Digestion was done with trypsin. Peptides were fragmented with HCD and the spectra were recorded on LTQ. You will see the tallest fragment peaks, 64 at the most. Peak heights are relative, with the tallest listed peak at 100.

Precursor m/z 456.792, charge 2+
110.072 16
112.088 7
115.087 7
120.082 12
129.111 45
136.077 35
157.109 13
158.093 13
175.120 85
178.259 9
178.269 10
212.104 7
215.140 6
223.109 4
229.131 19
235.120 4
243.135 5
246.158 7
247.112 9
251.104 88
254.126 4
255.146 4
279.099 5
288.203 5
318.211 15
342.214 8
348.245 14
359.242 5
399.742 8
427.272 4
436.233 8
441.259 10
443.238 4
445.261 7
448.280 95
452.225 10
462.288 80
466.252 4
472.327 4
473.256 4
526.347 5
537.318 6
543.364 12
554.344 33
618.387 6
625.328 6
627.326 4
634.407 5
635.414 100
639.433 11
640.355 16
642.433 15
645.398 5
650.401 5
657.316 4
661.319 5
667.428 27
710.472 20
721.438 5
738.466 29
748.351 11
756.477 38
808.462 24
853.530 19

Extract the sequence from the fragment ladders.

From precursor m/z 456.792 and charge 2+, the neutral mass comes to 911.569 Da.

The y ions, taken from the C-terminus, build up from water plus a proton (19.018):
y1 175.120: +156.102 = R
y2 246.158: +71.038 = A
y3 359.242: +113.084 = L/I
y4 472.327: +113.085 = L/I
y5 543.364: +71.037 = A
y6 642.433: +99.069 = V
y7 756.477: +114.044 = N
Gap between the last y ion and the whole peptide (MH+): 156.10 = R

Take a proton (1.007) as the start and read the b series from the N-terminus:
b(n) 441.259: +440.252 = a gap (residues unknown)
b(n) 554.344: +113.085 = L/I
b(n) 667.428: +113.084 = L/I
b(n) 738.466: +71.038 = A
End of the b ladder to MH+ - H2O: 156.10 = R

Result: RNVAIIAR, 911.566 Da (calculated). Telling L from I takes more than these masses.

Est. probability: 0.99
Peak labels: 112.088 is immonium R-17, 157.109 is y(1)-18, 158.093 is y(1)-17, 175.120 is y(1), 229.131 is y(2)-17, 246.158 is y(2), 254.126 is b(2)-17, 342.214 is y(3)-17, 359.242 is y(3), 441.259 is b(4), 448.280 is parent-17^2, 472.327 is y(4), 526.347 is a(5), 537.318 is b(5)-17, 543.364 is y(5), 554.344 is b(5), 639.433 is a(6), 642.433 is y(6), 650.401 is b(6)-17, 667.428 is b(6), 710.472 is a(7), 721.438 is b(7)-17, 738.466 is b(7), 756.477 is y(7)